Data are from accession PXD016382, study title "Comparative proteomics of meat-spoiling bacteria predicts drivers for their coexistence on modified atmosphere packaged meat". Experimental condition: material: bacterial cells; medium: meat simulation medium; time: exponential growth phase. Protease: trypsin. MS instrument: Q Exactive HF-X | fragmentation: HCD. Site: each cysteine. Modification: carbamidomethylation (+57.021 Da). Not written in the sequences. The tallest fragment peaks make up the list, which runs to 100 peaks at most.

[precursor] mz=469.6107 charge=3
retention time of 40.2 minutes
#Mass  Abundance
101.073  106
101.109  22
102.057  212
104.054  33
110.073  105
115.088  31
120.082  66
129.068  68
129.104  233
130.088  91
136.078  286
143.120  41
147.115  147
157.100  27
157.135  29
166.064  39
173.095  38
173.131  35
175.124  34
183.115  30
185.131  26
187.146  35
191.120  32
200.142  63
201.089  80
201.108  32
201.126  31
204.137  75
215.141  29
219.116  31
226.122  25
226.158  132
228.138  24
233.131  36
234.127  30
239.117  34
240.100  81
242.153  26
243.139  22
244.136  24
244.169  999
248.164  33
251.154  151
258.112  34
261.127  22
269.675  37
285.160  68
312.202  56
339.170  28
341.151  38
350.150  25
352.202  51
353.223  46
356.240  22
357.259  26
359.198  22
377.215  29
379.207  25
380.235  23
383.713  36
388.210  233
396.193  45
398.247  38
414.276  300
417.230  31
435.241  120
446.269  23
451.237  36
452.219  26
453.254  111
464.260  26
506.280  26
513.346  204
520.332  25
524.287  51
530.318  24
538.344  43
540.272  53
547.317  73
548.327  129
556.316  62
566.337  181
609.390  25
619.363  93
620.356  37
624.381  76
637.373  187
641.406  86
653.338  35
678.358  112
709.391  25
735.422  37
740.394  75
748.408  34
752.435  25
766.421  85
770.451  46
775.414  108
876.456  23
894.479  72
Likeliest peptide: IHTTLAEQVGIPK
Match confidence: high, 99%
Formula: C63H107N17O19
Calculated mass: 1405.7929 Da
Mass error: +12.3 ppm
Backbone bonds with an ion: 10 of 12
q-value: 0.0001
From protein: Ribonuclease J (rnj, A0A2R8A0Y3)
Residues the ladder does not order: I1-H2, G10-I11
Interpreted peaks: {"101.073": "Imm-Q", "101.109": "Imm-K", "102.057": "Imm-E", "110.073": "Imm-H", "129.104": "y1-H2O", "130.088": "y1-NH3", "147.115": "y1", "157.100": "internal VG", "157.135": "internal LA-CO", "173.095": "internal AE-CO", "185.131": "internal LA", "187.146": "internal TL-CO", "200.142": "internal QV-CO", "201.089": "internal AE", "215.141": "internal TL", "226.158": "y2-H2O", "228.138": "internal QV", "239.117": "internal HT", "240.100": "internal EQ-H2O", "244.169": "y2", "251.154": "b2", "258.112": "internal EQ", "285.160": "internal QVG", "352.202": "b3", "377.215": "y7-NH3^2", "383.713": "b7^2", "398.247": "internal QVGI", "414.276": "y4", "435.241": "b4-H2O", "453.254": "b4", "513.346": "y5", "538.344": "a5", "548.327": "b5-H2O", "566.337": "b5", "619.363": "b6-H2O", "624.381": "y6-NH3", "637.373": "b6", "641.406": "y6", "748.408": "b7-H2O", "752.435": "y7-H2O", "766.421": "b7", "770.451": "y7", "894.479": "b8"}